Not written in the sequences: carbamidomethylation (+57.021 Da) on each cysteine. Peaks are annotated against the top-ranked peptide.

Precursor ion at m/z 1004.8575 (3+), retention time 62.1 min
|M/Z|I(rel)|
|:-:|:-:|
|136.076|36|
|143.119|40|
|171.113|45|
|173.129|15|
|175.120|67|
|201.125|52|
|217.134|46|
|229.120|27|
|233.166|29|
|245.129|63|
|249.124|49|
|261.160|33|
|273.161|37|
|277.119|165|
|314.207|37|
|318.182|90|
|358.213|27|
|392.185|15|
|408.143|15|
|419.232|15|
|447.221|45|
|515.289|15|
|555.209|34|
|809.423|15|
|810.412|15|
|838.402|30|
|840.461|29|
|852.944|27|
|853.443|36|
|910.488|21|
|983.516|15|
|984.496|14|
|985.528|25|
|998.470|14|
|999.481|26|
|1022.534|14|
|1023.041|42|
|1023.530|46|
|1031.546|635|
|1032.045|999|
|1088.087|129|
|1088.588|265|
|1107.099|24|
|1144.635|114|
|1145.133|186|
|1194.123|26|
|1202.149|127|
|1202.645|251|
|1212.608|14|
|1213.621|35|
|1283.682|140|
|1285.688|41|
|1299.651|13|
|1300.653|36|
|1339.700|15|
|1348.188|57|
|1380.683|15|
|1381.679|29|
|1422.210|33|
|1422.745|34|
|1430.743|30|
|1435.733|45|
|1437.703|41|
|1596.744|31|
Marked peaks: y1 175.120; y13++ 809.423; y14++ 852.944; y17++ 1031.546; y18++ 1088.087; y19++ 1144.635; y20++ 1202.149; y21++ 1283.682; y22++ 1348.188; b2 171.113; b3 318.182; b4 447.221; b7 838.402; y9-NH3 1212.608; y10-NH3 1299.651; y17-H2O++ 1022.534; y17-NH3++ 1023.041; a2 143.119; a4 419.232; int(LPF) 358.213; int(YDL) 392.185; int(EYD) 408.143; int(FEYD) 555.209; immonium Y 136.076; y14++ iso1 853.443; y17++ iso1 1032.045; y18++ iso1 1088.588; y19++ iso1 1145.133; y20++ iso1 1202.645
Candidate peptides:
- GLFEYDLLPFLSSTISPYYRQSLFR, probable
Elemental formula: C144H210N32O39
Theoretical neutral mass: 3011.5433 Da
Precursor error: +2.4 ppm
Cleavages seen: 10 of 24
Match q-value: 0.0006
From protein: Alpha-crystallin A chain (CRYAA, P02489)
Neutral mass: 3011.551 Da

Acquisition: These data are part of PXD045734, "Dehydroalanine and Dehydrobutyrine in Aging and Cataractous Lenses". The specimen is from Homo sapiens. Proteins were proteolysed with trypsin. Fragmentation: HCD; instrument: Q Exactive.